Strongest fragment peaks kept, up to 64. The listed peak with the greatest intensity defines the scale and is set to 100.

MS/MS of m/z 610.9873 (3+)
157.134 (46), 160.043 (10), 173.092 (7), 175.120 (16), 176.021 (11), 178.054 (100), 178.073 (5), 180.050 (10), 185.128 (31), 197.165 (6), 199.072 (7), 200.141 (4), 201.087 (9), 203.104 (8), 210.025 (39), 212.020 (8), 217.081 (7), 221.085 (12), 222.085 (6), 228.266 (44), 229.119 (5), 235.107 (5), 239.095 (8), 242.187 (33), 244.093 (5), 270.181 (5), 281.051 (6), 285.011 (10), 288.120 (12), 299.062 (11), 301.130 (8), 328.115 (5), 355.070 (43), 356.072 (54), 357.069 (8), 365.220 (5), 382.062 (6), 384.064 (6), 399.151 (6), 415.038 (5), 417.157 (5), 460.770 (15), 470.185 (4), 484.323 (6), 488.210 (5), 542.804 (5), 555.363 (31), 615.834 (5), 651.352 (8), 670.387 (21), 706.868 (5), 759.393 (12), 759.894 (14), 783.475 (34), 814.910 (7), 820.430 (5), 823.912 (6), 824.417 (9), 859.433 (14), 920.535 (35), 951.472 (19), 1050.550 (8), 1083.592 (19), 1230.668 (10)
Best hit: IAESEAFYHLDAPVIR
Confidence: high
Alternative assignments: none close
PTMs: none | Elemental formula: C84H127N21O25 | Matched intensity: 38% | Bond coverage: 12 of 15 | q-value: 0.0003 | Stretches of unproven order: S4-E5, P13-I15
Fragment assignments:
mz,ion
175.120,y1
484.323,y4
555.363,y5
670.387,y6
783.475,y7
920.535,y8
460.770,y8++
1083.592,y9
1230.668,y10
615.834,y10++
651.352,y11++
759.393,y13++
823.912,y14++
859.433,y15++
185.128,b2
706.868,y12-H2O++
814.910,y14-H2O++
157.134,a2
288.120,AES internal
759.894,y13++ isotope
824.417,y14++ isotope

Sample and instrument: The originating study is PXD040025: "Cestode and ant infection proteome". Sampled organism(s): Temnothorax nylanderi. Haemolymph in ammonium bicarbonate, reduced (DTT), alkylated (iodoacetamide), LysC/trypsin digested, C18 StageTip; nanoLC 50 cm C18, 90 min gradient, Orbitrap Exploris 480 Top20 DDA with HCD. Proteins were digested with trypsin. How were the ions fragmented? By HCD.